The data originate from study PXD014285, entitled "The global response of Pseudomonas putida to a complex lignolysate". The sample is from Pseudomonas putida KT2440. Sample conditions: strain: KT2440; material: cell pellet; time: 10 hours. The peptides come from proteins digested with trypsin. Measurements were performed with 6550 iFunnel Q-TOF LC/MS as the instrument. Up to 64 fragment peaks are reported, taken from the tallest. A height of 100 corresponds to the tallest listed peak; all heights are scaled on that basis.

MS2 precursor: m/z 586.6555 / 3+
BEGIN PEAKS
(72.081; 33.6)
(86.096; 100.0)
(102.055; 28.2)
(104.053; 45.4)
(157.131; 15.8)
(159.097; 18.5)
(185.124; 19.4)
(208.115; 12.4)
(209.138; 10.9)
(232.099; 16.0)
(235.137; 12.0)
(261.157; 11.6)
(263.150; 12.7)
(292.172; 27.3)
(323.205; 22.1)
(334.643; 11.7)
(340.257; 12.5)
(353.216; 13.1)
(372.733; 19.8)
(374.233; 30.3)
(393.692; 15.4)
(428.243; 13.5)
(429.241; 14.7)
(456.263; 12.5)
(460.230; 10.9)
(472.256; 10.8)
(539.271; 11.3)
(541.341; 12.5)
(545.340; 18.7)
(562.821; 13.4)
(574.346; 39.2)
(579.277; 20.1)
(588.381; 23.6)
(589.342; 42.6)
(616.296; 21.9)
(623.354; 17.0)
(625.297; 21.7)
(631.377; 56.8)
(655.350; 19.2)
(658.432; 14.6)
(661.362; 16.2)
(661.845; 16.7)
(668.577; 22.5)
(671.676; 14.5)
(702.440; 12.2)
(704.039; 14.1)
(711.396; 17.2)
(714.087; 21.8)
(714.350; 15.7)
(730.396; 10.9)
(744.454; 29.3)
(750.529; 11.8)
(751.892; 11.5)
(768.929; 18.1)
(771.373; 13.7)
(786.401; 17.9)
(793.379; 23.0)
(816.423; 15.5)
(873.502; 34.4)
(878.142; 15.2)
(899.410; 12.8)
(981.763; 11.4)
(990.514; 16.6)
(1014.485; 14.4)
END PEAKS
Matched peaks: 261.157: y2 +NK, 374.233: y3 +L, 574.346: y5 +SL, 631.377: y6 +G, 744.454: y7 +L, 372.733: y7^2, 873.502: y8 +E, 751.892: y13^2, 185.124: b2 +LA, 655.350: b6, 786.401: b7 +M, 1014.485: b9 +VE, 428.243: y8-H2O^2, 539.271: b5-NH3, 157.131: a2, 72.081: immonium V, 86.096: immonium L/I, 102.055: immonium E, 104.053: immonium M
Putative peptide: LAANWVMVELGSLLNK
ID confidence: 0.99
Next best: none found
Modified residues: none
Formula: C80H132N20O22S
Theoretical neutral mass: 1756.9546 Da
Mass error: -5.6 ppm
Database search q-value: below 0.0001
Source protein: Aspartyl/glutamyl-tRNA(Asn/Gln) amidotransferase subunit B (gatB, Q88PC0)
Position in protein: 342-357